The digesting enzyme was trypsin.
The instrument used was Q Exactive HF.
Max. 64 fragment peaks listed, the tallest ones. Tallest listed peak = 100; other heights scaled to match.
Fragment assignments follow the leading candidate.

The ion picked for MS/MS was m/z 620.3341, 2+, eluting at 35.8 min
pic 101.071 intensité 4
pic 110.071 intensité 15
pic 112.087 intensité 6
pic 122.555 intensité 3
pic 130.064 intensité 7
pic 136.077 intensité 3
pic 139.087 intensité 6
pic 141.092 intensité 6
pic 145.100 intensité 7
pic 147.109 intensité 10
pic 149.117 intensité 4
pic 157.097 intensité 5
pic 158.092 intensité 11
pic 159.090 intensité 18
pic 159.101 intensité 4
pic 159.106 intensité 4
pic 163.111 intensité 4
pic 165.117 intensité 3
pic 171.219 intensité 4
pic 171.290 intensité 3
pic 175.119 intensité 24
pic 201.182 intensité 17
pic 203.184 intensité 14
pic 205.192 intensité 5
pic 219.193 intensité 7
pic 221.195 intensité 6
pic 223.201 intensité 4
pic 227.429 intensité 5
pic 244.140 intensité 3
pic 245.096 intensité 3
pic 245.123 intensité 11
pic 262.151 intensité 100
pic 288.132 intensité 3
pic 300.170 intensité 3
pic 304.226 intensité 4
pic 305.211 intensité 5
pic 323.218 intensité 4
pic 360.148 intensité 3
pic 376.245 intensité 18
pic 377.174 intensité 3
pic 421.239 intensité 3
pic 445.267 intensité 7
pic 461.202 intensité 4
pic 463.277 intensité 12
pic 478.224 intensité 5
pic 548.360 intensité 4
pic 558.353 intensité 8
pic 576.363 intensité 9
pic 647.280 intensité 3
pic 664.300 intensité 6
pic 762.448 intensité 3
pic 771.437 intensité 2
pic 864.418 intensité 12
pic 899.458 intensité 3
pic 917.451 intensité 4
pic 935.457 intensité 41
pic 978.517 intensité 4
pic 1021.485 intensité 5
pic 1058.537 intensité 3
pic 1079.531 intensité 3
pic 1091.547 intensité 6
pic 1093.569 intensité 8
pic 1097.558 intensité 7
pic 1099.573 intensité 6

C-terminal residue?
Arginine (R)

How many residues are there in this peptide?
8 residues.

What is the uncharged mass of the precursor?
Mass (neutral) 1238.654 Da, computed as (m/z − 1.00728) × 2.

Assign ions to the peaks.
175.12 y1 +R | 262.15 y2 +S | 377.17 y3 +D | 478.22 y4 +T | 664.30 y5 +W | 864.42 y7 +SL | 376.25 b1 +[iTRAQ8plex]-A | 463.28 b2 +S | 576.36 b3 +L | 762.45 b4 +W | 978.52 b6 +TD | 158.09 y1-NH3 | 244.14 y2-H2O | 245.12 y2-NH3 | 360.15 y3-NH3 | 461.20 y4-NH3 | 647.28 y5-NH3 | 445.27 b2-H2O | 558.35 b3-H2O | 548.36 a3 | 288.13 internal-WT | 300.17 internal-LW | 112.09 R-NH3 immonium | 159.09 W immonium | 305.21 whole tag

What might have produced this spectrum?
[iTRAQ8plex]-ASLWTDSR (secure, 99%)

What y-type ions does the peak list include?
y1, y2, y3, y4, y5 and y7.

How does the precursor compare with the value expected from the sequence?
The deviation from the calculated m/z of 620.3354 is -2.1 ppm.

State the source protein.
Creatinase N-terminal domain-containing protein (LOC108634427, A0A452F884), residues 95 to 102.

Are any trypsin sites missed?
Missed cleavages: none.